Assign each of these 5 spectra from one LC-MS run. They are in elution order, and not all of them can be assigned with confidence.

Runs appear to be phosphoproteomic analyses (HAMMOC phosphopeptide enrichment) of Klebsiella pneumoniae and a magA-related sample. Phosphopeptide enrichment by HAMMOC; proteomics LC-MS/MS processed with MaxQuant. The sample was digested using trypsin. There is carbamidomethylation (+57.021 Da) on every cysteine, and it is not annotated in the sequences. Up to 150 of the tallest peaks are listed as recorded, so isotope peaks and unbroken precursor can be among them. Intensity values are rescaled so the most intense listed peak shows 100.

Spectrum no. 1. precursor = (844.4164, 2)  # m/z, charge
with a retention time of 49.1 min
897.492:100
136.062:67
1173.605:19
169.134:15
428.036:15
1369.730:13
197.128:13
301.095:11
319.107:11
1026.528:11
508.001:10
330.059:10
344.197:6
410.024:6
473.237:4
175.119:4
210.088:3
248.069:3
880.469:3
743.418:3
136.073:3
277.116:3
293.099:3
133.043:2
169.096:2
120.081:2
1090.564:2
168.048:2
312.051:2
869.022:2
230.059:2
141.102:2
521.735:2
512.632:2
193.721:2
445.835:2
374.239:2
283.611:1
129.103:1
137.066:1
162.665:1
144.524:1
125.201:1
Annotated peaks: immonium F 120.081 | a1+ 133.043 | int(AP-CO) 141.102 | int(AP) 169.096 | int(PV-CO) 169.134 | y1+ 175.119 | int(PV) 197.128 | b2-H2O+ 230.059 | b2+ 248.069 | b3-H2O+ 301.095 | b3+ 319.107 | int(PVF) 344.197 | int(PVFE) 473.237 | y8+ 743.418 | y10-NH3+ 880.469 | y10+ 897.492 | y11+ 1026.528 | y12+ 1173.605 | y14+ 1369.730
Assignment: CSAPVFEPGGGGINVAR
Probability: 0.90
Residues the ladder does not order: C1-S2, P4-V5, P8-G9, G10-A16

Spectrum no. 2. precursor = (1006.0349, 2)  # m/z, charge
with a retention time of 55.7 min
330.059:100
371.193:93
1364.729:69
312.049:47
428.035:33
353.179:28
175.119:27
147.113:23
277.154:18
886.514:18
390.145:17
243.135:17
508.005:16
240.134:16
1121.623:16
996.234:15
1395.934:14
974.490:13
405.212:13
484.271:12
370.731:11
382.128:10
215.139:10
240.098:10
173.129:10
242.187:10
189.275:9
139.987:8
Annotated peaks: y1+ 147.113 | a2+ 215.139 | y2-H2O+ 242.187 | b2+ 243.135 | b3-H2O+ 353.179 | b3+ 371.193 | int(QLY) 405.212 | b4+ 484.271 | y8+ 886.514 | y12+ 1364.729
Assignment: IEQLYPFPHQAVQEALK
Probability: 0.90
Residues the ladder does not order: I1-E2, P6-H9, Q10-L16

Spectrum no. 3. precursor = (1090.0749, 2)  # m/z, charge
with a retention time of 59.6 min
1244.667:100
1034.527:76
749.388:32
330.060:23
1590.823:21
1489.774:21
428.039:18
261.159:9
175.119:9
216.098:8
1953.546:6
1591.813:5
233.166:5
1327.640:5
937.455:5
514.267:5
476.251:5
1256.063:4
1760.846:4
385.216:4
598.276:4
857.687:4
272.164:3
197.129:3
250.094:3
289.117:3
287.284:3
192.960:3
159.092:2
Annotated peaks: y1+ 175.119 | int(SQ) 216.098 | a2+ 233.166 | b2+ 261.159 | y3-NH3+ 385.216 | b4+ 476.251 | y6+ 749.388 | y9+ 1034.527 | y11+ 1244.667 | y14+ 1489.774 | y15+ 1590.823 | y15+ M+1 1591.813
Assignment: LFSQLTGSTPLPSTPSYNIR
Probability: 0.90
Residues the ladder does not order: L1-F2, S3-Q4, G7-T9, P10-L11, P12-T14, P15-I19

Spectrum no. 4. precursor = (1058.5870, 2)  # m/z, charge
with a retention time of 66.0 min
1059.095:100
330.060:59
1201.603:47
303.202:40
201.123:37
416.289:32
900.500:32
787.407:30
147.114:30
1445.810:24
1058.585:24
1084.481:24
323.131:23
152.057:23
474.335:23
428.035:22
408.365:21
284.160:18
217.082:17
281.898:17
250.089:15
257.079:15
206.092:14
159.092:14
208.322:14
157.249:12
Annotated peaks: y1+ 147.114 | y3+ 303.202 | y4+ 416.289 | b7+ 787.407 | b8+ 900.500 | prec++ 1058.585 | b11+ 1201.603
Assignment: RVGETLMIGDEVTVTVLGVK
Probability: 0.90
Residues the ladder does not order: R1-M7, G9-E11, V12-V16, G18-V19

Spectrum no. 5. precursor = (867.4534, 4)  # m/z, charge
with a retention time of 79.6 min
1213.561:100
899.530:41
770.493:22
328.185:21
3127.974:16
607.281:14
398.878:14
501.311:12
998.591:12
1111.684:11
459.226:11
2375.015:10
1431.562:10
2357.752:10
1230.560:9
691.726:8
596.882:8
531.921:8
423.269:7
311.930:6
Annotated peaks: b3+ 328.185 | b4+ 459.226 | y4+ 501.311 | y11-H2O++ 596.882 | y7+ 770.493 | y8+ 899.530 | y9+ 998.591 | y10+ 1111.684
Assignment: DVLMEEIIANYHANTQDAEVVLVEGLVPTRK
Probability: 0.60